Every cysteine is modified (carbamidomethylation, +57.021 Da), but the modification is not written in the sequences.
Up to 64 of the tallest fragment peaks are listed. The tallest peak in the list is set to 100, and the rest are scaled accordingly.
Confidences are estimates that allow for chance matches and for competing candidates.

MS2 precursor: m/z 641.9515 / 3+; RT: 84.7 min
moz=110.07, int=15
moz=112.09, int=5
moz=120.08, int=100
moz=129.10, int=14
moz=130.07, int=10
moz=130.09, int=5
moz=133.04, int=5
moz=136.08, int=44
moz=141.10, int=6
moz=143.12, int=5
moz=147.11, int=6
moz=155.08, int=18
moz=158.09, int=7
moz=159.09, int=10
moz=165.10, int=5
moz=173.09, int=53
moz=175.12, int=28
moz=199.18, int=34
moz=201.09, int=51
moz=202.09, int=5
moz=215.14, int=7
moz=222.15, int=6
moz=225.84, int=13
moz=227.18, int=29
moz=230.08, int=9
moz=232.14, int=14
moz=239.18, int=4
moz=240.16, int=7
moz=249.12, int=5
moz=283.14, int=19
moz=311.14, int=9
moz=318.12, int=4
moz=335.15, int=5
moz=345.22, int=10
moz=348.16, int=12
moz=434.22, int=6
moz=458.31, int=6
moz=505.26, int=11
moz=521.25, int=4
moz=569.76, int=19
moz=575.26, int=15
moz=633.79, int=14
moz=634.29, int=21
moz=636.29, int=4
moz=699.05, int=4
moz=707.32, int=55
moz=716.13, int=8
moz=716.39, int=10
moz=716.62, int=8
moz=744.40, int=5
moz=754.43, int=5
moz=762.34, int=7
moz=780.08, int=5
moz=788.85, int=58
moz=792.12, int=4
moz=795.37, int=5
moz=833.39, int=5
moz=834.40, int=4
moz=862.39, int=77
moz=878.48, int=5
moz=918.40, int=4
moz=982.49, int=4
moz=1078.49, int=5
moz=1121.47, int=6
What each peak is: none made
Suggested sequence: unknown

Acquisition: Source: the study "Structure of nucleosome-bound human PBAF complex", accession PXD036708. Sample from Homo sapiens. The sample: strain: Expi293F; material: purified recombinant PBAF complex bound to acetylated nucleosome; treatment: DSS cross-linking with ADP-BeF3. The proteins were cleaved with trypsin. Note that the data were acquired on Q Exactive with HCD fragmentation.